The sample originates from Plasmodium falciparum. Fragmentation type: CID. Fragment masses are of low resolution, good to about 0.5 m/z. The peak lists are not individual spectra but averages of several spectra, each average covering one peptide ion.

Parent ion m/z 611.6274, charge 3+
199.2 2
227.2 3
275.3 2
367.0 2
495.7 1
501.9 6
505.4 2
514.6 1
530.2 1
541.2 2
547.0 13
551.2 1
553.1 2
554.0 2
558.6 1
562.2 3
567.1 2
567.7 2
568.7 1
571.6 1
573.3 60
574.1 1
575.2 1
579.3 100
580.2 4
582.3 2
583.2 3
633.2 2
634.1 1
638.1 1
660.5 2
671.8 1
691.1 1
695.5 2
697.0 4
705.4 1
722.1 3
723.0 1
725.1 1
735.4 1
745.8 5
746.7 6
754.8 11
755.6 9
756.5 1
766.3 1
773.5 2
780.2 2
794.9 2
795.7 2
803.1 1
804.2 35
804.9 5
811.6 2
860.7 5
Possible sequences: {"ILVDKYSS[Phospho]DVENDKK": "50%", "ILVDKYS[Phospho]SDVENDKK": "45%"}
Localization is not certain.
Assignments under the best match:
199.2 2 a(2)
227.2 3 b(2)
275.3 2 y(2)
367.0 2 ?
495.7 1 ?
501.9 6 ?
505.4 2 ?
514.6 1 ?
530.2 1 ?
541.2 2 ?
547.0 13 ?
551.2 1 ?
553.1 2 ?
554.0 2 ?
558.6 1 ?
562.2 3 ?
567.1 2 ?
567.7 2 ?
568.7 1 ?
571.6 1 ?
573.3 60 ?
574.1 1 ?
575.2 1 ?
579.3 100 p-H3PO4^3
580.2 4 ?
582.3 2 ?
583.2 3 ?
633.2 2 ?
634.1 1 ?
638.1 1 ?
660.5 2 ?
671.8 1 ?
691.1 1 ?
695.5 2 ?
697.0 4 y(11)^2
705.4 1 ?
722.1 3 ?
723.0 1 ?
725.1 1 ?
735.4 1 ?
745.8 5 ?
746.7 6 ?
754.8 11 y(12)^2 or y(13)-H3PO4^2
755.6 9 ?
756.5 1 ?
766.3 1 ?
773.5 2 ?
780.2 2 ?
794.9 2 ?
795.7 2 ?
803.1 1 ?
804.2 35 y(13)^2
804.9 5 ?
811.6 2 ?
860.7 5 y(14)^2